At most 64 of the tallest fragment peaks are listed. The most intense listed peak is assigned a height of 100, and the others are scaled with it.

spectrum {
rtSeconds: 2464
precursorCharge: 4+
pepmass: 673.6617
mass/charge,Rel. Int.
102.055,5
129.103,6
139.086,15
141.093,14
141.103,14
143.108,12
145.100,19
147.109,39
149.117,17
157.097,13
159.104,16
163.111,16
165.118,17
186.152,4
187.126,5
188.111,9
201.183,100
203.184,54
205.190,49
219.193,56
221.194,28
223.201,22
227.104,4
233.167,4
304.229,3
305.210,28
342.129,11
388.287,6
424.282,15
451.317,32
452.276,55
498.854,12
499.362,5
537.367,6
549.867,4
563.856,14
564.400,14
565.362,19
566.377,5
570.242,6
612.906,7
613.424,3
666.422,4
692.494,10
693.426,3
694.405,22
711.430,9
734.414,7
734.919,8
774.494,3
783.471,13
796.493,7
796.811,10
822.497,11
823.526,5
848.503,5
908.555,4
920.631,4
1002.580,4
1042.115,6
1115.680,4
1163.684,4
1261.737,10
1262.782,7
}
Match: [+304.2054]-FIEK[+304.2054]PEDLDK[+304.2054]LK[+304.2054]
Probability correct: 99%
Modifications: an iTRAQ 8-plex tag on the N-terminus, an iTRAQ 8-plex tag on K4, an iTRAQ 8-plex tag on K10 and an iTRAQ 8-plex tag on K12 | Molecular formula: C96[13C]28H207N27[15N]4O33 | Calculated mass: 2690.6293 Da | Precursor mass error: -4.3 ppm | Observed mass: 2690.618 Da | Order not shown by the fragments: P5-D7, L8-D9
Ions assigned: 451.317 = y1 | 564.400 = y2 | 498.854 = y3 2+ | 612.906 = y5 2+ | 783.471 = y8 2+ | 452.276 = b1 | 565.362 = b2 | 694.405 = b3 | 563.856 = b4 2+ | 734.414 = b7 2+ | 424.282 = a1 | 537.367 = a2 | 342.129 = internal-PED | 570.242 = internal-PEDLD | 774.494 = internal-LDK[+304.2054]L | 102.055 = Imm-E | 305.210 = cleaved tag | 734.919 = b7 2+ isotope

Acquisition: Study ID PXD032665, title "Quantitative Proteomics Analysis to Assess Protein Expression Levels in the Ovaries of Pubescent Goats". Species: Capra hircus. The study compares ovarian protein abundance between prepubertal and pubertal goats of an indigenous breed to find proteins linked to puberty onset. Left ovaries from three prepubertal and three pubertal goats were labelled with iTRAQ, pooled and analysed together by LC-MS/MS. Experimental condition: strain: Anhui white goat; material: ovary; itraq mix: prepubertal and pubertal ovaries. Proteins were cut into peptides with trypsin. Instrument for these spectra: Q Exactive HF.